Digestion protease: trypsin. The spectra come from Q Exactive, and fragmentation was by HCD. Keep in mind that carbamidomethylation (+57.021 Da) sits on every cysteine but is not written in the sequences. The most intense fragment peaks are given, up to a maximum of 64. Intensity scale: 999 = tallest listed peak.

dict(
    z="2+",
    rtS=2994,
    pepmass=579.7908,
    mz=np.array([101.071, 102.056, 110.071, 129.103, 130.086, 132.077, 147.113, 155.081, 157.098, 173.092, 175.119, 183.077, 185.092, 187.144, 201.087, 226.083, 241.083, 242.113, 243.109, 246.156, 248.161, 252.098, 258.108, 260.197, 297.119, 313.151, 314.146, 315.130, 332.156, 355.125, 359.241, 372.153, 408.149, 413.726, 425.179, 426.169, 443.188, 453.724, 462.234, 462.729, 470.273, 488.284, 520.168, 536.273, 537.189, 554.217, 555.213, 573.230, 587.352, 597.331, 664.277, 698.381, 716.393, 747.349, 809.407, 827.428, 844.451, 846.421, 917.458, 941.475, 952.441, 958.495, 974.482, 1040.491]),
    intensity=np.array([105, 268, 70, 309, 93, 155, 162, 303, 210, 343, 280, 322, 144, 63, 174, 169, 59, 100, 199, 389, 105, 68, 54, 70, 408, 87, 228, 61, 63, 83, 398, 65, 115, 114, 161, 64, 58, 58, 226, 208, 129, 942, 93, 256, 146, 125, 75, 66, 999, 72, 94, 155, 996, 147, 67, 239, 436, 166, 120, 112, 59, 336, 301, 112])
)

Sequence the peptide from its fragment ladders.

With m/z 579.7908 and charge 2+, the precursor has a neutral mass of 1157.567 Da.

From the C-terminus, the y series, with water plus one proton (19.018) as its origin:
y1 175.119: +156.101 = R
y2 246.156: +71.037 = A
y3 359.241: +113.085 = L/I
y4 488.284: +129.043 = E
y5 587.352: +99.068 = V
y6 716.393: +129.041 = E
y7 844.451: +128.058 = Q
y8 958.495: +114.044 = N
From the last y ion up to MH+: 200.08 = a gap consistent with A + E

Take a proton (1.007) as the start and read the b series from the N-terminus:
b2 201.087: +200.080 = a gap consistent with A + E
b3 315.130: +114.043 = N
b4 443.188: +128.058 = Q

So far the sequence reads [200.080]NQEVELAR, with masses in place of the unread parts. Mass does not tell L from I, so L stands for either.

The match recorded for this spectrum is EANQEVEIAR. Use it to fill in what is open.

EA accounts for the 200.080 gap (calc. 200.080).
The peptide's calculated mass is 1157.568 Da.

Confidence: firm
Peak labels: 175.12: y1; 246.16: y2; 359.24: y3; 488.28: y4; 587.35: y5; 716.39: y6; 844.45: y7; 958.50: y8; 201.09: b2; 315.13: b3; 443.19: b4; 470.27: y4-H2O; 698.38: y6-H2O; 827.43: y7-NH3; 413.73: y7-H2O++; 941.48: y8-NH3; 183.08: b2-H2O; 297.12: b3-H2O; 425.18: b4-H2O; 554.22: b5-H2O; 102.06: a1; 173.09: a2; 243.11: internal NQ; 258.11: internal QE; 314.15: internal ANQ; 372.15: internal NQE; 101.07: immonium Q
Apparently also in the isolation window: SPGAVNDEELK (2+, m/z 579.79): 147.11: y1; 185.09: b2; 242.11: b3; 260.20: y2; 313.15: b4; 747.35: y6; 846.42: y7; 917.46: y8; 974.48: y9